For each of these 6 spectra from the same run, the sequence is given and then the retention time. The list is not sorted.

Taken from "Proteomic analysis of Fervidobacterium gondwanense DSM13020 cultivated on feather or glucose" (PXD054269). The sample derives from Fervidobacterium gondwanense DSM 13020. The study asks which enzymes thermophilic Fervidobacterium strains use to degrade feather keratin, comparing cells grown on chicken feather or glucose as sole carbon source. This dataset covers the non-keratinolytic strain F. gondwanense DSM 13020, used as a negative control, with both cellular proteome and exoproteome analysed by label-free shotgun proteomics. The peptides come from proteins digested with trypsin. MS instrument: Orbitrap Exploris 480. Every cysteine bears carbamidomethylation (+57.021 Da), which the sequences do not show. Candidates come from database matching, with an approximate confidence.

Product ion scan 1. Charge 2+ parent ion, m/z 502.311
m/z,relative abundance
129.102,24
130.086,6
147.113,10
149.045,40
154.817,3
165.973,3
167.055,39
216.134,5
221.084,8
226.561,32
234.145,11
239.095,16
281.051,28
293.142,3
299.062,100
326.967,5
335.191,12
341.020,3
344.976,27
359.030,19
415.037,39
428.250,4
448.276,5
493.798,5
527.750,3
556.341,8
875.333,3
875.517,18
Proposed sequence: KGGTLVITSK - 99%
Fragment ions: y1 147.11, y2 234.15, y3 335.19, y4 448.28, y9 875.52, b6 556.34, y1-H2O 129.10, y1-NH3 130.09, y2-H2O 216.13, prec-NH3++ 493.80
Elution time: 19.0 minutes

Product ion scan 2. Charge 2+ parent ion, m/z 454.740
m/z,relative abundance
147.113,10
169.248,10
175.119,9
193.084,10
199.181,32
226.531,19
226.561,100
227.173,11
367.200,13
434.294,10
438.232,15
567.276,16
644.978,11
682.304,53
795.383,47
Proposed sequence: ILDEAGYK - 99%
Fragment ions: y1 147.11, y3 367.20, y4 438.23, y5 567.28, y6 682.30, y7 795.38, b2 227.17, a2 199.18
Elution time: 28.6 minutes

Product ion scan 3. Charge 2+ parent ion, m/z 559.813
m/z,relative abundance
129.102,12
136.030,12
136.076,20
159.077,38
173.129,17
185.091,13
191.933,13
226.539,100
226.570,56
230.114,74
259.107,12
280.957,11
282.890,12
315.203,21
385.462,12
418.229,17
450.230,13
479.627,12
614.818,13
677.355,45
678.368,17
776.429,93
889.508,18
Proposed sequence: TGAIVNISSTR - 99%
Fragment ions: y4 450.23, y6 677.36, y7 776.43, y8 889.51, b2 159.08, b3 230.11
Elution time: 35.7 minutes

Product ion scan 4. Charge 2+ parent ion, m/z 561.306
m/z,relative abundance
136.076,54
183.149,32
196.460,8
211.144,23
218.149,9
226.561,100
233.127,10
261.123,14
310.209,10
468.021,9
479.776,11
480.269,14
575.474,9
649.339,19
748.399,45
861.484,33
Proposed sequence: YPIVMNSVAK - 99%
Fragment ions: y2 218.15, y6 649.34, y7 748.40, y8 861.48, y9++ 479.78, b2 261.12, a2 233.13, int PI-CO 183.15, int PI 211.14, Y immonium 136.08
Elution time: 46.9 minutes

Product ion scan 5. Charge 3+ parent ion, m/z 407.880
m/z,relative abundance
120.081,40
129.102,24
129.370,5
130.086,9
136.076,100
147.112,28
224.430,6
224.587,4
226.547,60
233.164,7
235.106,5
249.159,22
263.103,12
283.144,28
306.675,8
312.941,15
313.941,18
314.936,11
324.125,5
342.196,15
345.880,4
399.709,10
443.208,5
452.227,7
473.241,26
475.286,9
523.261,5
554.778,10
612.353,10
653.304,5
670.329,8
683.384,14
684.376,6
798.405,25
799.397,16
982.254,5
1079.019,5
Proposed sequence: IYFDAHKAEK - 99%
Fragment ions: y1 147.11, y4 475.29, y5 612.35, y5++ 306.68, y6 683.38, y6++ 342.20, y7 798.41, y7++ 399.71, y8++ 473.24, y9++ 554.78, y1-H2O 129.10, y1-NH3 130.09, a2 249.16, int FD-CO 235.11, int FD 263.10, int DAHK 452.23, F immonium 120.08, Y immonium 136.08
Elution time: 19.8 minutes

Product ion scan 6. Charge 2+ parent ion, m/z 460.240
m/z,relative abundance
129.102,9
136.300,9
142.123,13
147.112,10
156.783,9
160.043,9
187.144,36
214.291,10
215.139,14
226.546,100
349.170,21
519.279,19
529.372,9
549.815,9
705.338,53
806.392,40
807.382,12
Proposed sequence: LTGEGLSDK - 99%
Fragment ions: y1 147.11, y3 349.17, y5 519.28, y7 705.34, y8 806.39, b2 215.14, y1-H2O 129.10, a2 187.14
Elution time: 19.7 minutes